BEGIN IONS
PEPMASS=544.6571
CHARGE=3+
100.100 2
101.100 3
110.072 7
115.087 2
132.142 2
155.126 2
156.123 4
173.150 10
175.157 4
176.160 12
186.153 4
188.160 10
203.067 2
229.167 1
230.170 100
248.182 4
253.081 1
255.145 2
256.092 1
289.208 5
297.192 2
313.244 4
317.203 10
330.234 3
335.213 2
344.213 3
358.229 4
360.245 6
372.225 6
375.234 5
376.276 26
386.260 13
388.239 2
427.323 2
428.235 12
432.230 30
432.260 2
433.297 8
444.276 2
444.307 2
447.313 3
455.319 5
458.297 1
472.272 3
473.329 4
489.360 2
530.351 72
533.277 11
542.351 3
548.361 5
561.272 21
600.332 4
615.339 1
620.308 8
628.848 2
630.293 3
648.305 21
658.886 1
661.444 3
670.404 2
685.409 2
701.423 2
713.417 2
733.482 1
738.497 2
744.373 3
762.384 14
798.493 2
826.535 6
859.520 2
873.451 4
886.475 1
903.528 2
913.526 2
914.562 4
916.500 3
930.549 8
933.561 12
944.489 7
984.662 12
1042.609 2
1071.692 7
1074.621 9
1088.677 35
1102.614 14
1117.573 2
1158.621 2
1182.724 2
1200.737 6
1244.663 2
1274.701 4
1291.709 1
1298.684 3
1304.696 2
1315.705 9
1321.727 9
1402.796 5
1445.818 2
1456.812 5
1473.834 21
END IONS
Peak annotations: 376.276: y(1) | 433.297: y(2) | 530.351: y(3) | 444.307: y(4)++ | 984.662: y(5) | 1071.692: y(6) | 1200.737: y(7) | 317.203: b(1) | 432.230: b(2) | 561.272: b(3) | 648.305: b(4) | 1102.614: b(6) | 600.332: b(7)++ | 628.848: b(8)++ | 1182.724: y(7)-H2O | 630.293: b(4)-H2O | 289.208: a(1) | 533.277: a(3) | 620.308: a(4) | 1074.621: a(6) | 542.351: internal-SPK(+229.16) | 230.170: tag ion
Hits:
1. (+229.16)-SDESPK(+229.16)PGK(+229.16) [0.99]
Calculated monoisotopic mass: 1630.9499 Da; Precursor error: -0.2 ppm; Intensity explained: 52%; Cleavages seen: 8 of 8; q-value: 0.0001; Species: Homo sapiens; Precursor neutral mass: 1630.949 Da; Order taken from the database: none

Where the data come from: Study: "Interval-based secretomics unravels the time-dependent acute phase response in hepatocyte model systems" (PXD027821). Sample species: Homo sapiens. Sample details: material: secretome (cell culture supernatant). The proteins underwent trypsin digestion. For these measurements the instrument was Q Exactive.